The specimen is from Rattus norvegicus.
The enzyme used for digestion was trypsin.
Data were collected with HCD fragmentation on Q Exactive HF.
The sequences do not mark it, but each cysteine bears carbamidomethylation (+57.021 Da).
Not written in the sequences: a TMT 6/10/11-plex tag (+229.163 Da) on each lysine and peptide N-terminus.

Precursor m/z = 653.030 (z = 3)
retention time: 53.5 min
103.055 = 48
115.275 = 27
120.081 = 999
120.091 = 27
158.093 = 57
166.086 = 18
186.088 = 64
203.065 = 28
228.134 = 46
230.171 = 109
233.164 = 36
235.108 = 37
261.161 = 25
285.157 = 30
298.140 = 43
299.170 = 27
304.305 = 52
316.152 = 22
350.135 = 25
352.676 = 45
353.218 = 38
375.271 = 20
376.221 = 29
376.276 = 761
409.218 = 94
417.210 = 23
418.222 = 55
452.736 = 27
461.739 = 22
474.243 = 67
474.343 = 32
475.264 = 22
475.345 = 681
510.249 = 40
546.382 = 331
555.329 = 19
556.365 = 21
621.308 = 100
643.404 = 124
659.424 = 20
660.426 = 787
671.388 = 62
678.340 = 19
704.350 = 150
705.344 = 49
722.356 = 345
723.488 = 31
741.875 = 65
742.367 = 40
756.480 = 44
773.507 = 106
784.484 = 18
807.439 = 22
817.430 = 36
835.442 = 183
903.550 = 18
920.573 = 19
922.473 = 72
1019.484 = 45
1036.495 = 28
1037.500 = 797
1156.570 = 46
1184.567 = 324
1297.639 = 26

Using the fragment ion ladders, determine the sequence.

At charge 3+, a precursor m/z of 653.030 gives a neutral mass of 1956.068 Da.

y series, read from the C-terminus, beginning at water plus a proton (19.018):
y1 376.276: +357.258 = K(+229.16)
y2 475.345: +99.069 = V
y3 546.382: +71.037 = A
y4 660.426: +114.044 = N
y5 773.507: +113.081 = L/I
y6 920.573: +147.066 = F
What is left from the last y ion to MH+: 1036.50 = a gap that this step does not resolve

b series | from N-terminus | start H+ (1.007):
b2 474.243: +473.236 = a gap that fits D + E, or M(+15.99) + P, after taking off the terminal +229.16 (order open)
b3 621.308: +147.065 = F
b4 722.356: +101.048 = T
b5 835.442: +113.086 = L/I
b6 922.473: +87.031 = S
b7 1037.500: +115.027 = D
b8 1184.567: +147.067 = F

That gives <473.236>FTLSDFLNAVK; these steps do not settle the rest. L is written for L/I.

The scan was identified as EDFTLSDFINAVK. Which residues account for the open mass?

473.236: [TMT6plex]-ED, 473.232 by calculation
Calculated mass 1956.061 Da; observed 1956.068 Da.

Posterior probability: 99%
Ion assignments:
- 120.08: imm F
- 158.09: internal-NA-CO
- 186.09: internal-NA
- 203.07: internal-SD
- 228.13: internal-IN
- 230.17: whole tag
- 233.16: internal-FI-CO
- 261.16: internal-FI
- 285.16: internal-NAV
- 298.14: internal-LSD-H2O
- 299.17: internal-INA
- 316.15: internal-LSD
- 350.14: internal-SDF
- 376.28: y1
- 474.24: b2
- 475.35: y2
- 546.38: y3
- 621.31: b3
- 643.40: y4-NH3
- 660.43: y4
- 704.35: b4-H2O
- 722.36: b4
- 756.48: y5-NH3
- 773.51: y5
- 817.43: b5-H2O
- 835.44: b5
- 903.55: y6-NH3
- 920.57: y6
- 922.47: b6
- 1019.48: b7-H2O
- 1037.50: b7
- 1156.57: a8
- 1184.57: b8